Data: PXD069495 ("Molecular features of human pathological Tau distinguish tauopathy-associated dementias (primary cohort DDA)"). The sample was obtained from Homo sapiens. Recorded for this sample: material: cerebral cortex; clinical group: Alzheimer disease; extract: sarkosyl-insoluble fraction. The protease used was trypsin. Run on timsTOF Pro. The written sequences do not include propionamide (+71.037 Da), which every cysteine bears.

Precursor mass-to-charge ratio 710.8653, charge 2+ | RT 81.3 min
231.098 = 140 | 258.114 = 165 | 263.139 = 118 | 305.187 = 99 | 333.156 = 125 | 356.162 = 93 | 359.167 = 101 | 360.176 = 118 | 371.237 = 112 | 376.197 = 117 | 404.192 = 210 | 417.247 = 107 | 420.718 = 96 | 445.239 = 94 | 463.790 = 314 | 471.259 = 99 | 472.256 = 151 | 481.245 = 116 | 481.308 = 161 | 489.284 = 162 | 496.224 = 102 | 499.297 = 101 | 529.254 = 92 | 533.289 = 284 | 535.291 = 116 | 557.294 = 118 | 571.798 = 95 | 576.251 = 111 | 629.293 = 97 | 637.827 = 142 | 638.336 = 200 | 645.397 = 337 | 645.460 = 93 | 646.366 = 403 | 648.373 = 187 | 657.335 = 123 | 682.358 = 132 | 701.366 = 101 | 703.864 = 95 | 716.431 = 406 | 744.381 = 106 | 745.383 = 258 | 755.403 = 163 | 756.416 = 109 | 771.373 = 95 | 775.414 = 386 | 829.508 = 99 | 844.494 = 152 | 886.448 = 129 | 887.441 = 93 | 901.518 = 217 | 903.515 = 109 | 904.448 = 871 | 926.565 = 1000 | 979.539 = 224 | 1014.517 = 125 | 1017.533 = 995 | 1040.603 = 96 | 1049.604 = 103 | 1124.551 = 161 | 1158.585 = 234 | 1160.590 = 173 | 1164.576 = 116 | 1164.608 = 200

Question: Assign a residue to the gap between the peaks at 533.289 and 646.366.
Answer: They sit 113.077 apart, and that matches leucine or isoleucine (L/I) (residue mass 113.084).

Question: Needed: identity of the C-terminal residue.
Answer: Phenylalanine, i.e. F.

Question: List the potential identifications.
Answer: AGQFLEELRNPF
ID confidence: 99%

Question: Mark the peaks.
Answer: 1017.53 is y8, 904.45 is y7, 646.37 is y5, 775.41 is y6, 533.29 is y4, 1158.59 is b10, 404.19 is b4, 1164.61 is y9, 637.83 is y10-H2O(2+), 886.45 is y7-H2O, 333.16 is internal-GQF, 263.14 is y2, 376.20 is a4, 629.29 is b6-NH3, 887.44 is y7-NH3

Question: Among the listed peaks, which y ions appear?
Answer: y2, y4, y5, y6, y7, y8 and y9.

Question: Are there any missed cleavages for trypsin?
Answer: The chain stayed uncut after R9, which makes 1.

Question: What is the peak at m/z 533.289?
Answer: Assignment for m/z 533.289: y4, i.e. the last 4 residues (RNPF), charge 1+.